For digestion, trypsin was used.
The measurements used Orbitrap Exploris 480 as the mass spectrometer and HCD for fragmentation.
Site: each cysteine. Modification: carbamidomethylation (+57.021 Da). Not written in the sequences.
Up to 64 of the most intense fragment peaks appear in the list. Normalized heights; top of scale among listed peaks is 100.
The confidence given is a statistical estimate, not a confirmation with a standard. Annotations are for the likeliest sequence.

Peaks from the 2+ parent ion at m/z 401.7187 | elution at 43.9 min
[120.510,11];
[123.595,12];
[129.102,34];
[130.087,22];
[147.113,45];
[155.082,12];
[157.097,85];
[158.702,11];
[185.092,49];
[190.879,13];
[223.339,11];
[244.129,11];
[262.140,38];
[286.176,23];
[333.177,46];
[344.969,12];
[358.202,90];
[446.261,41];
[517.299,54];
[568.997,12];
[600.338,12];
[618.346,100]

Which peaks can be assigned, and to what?
ion	m/z
y1-H2O	129.102
y1-NH3	130.087
y1	147.113
a2	157.097
b2	185.092
y2-H2O	244.129
y2	262.140
internal-TAL	286.176
y3	333.177
y7++	358.202
y4	446.261
y5	517.299
y6-H2O	600.338
y6	618.346

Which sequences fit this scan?
SPTALADK
Conf.: very strong

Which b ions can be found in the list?
b2.